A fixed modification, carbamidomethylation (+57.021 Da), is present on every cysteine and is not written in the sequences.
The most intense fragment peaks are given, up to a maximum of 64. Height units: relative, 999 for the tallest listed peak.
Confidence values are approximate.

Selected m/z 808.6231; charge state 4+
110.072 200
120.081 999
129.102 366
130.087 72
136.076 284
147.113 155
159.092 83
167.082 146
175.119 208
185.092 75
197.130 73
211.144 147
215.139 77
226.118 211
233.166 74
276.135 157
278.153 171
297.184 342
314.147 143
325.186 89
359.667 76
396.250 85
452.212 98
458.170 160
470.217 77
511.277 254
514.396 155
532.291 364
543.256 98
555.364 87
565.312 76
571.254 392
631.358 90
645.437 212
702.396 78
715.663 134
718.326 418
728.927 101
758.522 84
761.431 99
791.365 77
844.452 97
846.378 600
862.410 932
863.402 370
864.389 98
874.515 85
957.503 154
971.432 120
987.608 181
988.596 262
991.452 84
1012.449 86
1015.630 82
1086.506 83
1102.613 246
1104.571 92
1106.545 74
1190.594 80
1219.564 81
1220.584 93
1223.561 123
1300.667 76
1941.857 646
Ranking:
1) CPEALFQPSFLGMEACGIHETTYNSIMK | 0.90
Monoisotopic mass: 3230.4545 Da
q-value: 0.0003
Residues whose order the peaks leave open: C1-A4, P8-L11, G12-I18, E20-I26
Interpreted peaks: 120.081 Imm-F; 1941.857 y17+; 846.378 b7+; 718.326 b6+; 571.254 b5+; 129.102 y1-H2O+; 136.076 Imm-Y; 110.072 Imm-H; 278.153 y2+; 458.170 b4+; 147.113 y1+; 1223.561 y10+; 971.432 y17++; 543.256 a5+; 1012.449 b9-H2O+; 1086.506 y9+; 130.087 y1-NH3+

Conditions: Sample species: Apis mellifera. Enzymatic digestion was performed using trypsin. Instrument used: Q Exactive.